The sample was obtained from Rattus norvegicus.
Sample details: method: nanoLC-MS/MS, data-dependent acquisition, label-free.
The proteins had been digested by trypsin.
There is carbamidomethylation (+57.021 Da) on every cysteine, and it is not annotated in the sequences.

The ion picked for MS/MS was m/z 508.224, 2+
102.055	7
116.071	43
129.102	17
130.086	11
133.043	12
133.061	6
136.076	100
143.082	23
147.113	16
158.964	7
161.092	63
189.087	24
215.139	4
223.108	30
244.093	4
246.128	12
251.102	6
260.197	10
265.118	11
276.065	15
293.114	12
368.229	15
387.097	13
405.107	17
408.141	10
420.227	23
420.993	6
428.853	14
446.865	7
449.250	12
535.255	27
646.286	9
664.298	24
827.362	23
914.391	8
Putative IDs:
- TSYQ[Deamidated]DCIK, probability 0.99
PTMs: deamidation on Q4
Chemical formula: C42H66N10O17S
Intensity explained: 73%
Cleavages seen: 7 of 7
Measured neutral mass: 1014.433 Da
Order taken from the database: none
Peak labels:
147.11,y1
260.20,y2
420.23,y3
535.26,y4
664.30,y5
827.36,y6
914.39,y7
189.09,b2
129.10,y1-18
130.09,y1-17
646.29,y5-18
161.09,a2
223.11,internal-SY-28
251.10,internal-SY
265.12,internal-YQ[Deamidated]-28
276.07,internal-DC
293.11,internal-YQ[Deamidated]
405.11,internal-Q[Deamidated]DC
408.14,internal-YQ[Deamidated]D
133.04,Imm-C(cam)
136.08,Imm-Y